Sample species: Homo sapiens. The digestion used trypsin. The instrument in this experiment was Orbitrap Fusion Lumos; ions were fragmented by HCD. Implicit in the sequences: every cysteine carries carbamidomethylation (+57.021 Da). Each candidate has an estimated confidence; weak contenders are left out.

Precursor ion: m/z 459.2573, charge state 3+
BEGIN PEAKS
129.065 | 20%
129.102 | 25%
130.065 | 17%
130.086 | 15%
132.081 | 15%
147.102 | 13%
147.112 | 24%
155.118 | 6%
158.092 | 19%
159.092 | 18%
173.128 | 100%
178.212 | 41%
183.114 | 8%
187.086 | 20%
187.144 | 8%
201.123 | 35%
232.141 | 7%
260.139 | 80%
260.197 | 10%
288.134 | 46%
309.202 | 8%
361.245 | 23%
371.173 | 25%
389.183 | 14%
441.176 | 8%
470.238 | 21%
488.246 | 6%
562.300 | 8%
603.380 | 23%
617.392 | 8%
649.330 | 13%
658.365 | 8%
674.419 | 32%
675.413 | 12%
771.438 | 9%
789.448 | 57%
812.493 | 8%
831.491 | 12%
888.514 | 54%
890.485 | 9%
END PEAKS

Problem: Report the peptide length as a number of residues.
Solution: Residue count: 11.

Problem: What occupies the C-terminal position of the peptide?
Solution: It is lysine (K).

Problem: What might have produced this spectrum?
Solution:
1) TWTVVDAK(+114.04)TLK - confident

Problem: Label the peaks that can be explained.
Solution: y1-H2O (129.102), y1-NH3 (130.086), y1 (147.112), imm(W) (159.092), internal TV-CO (173.128), internal TV-H2O (183.114), internal TV (201.123), a2 (260.139), y2 (260.197), b2 (288.134), y3 (361.245), b3-H2O (371.173), b3 (389.183), b4-H2O (470.238), b4 (488.246), y4 (603.380), y5 (674.419), y6-H2O (771.438), y6 (789.448), y7 (888.514)

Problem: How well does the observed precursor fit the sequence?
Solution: Calculated m/z: 459.2575; error: -0.5 ppm.